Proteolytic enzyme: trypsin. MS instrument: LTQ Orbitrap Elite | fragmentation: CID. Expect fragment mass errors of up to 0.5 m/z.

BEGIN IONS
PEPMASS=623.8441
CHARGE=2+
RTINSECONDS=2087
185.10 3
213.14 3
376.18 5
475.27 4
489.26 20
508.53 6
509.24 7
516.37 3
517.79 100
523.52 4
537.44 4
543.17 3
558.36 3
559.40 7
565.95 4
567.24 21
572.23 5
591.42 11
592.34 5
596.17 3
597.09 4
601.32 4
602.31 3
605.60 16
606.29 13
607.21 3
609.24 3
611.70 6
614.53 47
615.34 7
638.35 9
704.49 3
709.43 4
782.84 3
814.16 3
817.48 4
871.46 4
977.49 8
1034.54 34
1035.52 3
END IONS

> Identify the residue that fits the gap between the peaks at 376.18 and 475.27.
The match is valine (V): gap 99.09, residue mass 99.07.

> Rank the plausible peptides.
IVGPGNAYVASAK - 99%

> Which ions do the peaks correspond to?
y4 = 376.18, y5 = 475.27, y6 = 638.35, y7 = 709.43, y10 = 977.49, y10++ = 489.26, y11 = 1034.54, y11++ = 517.79, y12++ = 567.24, b2 = 213.14, b7 = 609.24, b9 = 871.46, b7-H2O = 591.42, a2 = 185.10, precursor-H2O++ = 614.53, y11 13C = 1035.52

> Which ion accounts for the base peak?
m/z 517.79 is due to y11++, that is, the last 11 residues (GPGNAYVASAK), charge 2+.

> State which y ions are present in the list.
y4, y5, y6, y7, y10, y11 and y12.

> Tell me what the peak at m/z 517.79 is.
You are looking at y11++ at m/z 517.79, which corresponds to the last 11 residues (GPGNAYVASAK), charge 2+.